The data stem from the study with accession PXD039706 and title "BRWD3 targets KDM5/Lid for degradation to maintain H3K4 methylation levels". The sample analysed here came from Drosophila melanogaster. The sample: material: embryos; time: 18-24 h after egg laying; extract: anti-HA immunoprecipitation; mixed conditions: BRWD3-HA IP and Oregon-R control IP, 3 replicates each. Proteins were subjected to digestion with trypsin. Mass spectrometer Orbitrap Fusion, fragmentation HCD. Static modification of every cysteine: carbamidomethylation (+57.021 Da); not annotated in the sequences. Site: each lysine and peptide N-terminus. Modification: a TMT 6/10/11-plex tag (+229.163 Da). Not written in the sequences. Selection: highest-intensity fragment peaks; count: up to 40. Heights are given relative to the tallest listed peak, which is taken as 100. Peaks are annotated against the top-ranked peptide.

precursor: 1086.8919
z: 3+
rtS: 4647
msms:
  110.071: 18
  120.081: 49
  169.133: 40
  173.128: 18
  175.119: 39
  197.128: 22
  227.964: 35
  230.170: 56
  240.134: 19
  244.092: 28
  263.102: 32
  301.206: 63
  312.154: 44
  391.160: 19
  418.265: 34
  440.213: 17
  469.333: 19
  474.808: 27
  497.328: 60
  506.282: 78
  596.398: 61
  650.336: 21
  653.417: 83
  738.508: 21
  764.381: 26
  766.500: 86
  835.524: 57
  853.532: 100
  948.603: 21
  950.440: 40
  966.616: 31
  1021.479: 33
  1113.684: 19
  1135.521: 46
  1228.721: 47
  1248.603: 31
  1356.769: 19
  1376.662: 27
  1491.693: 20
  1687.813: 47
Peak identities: 853.532 b7; 766.500 b6; 653.417 b5; 506.282 y4; 301.206 b1; 596.398 b4; 497.328 b3; 835.524 b7-H2O; 230.170 cleaved tag; 120.081 imm F; 1228.721 b10; 1687.813 y16; 1135.521 y11; 312.154 internal-PVD; 950.440 y9; 169.133 internal-PV-CO; 175.119 y1; 1021.479 y10; 263.102 internal-FD; 1248.603 y12; 966.616 b8; 244.092 internal-DQ; 1376.662 y13; 764.381 y7; 197.128 internal-PV; 738.508 a6; 650.336 y6; 948.603 b8-H2O; 1491.693 y14; 391.160 internal-FDQ; 469.333 a3; 1356.769 b11; 1113.684 b9; 110.071 imm H; 440.213 internal-PVDQ
Candidates: {"APVVGISIFDQAGSPVDQLNAGENGSPPHR": "high"}
Modifications: only the fixed ones
Elemental formula: C139[13C]4H225N40[15N]O46
Error: -2.9 ppm
Share of listed intensity explained: 91%
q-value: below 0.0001
Protein: Lethal(2) giant larvae protein (l(2)gl, P08111)
Residues: 783-812
Stretches of unproven order: P2-V3, A12-S14, P15-V16, G22-E23, G25-S26, P27-H29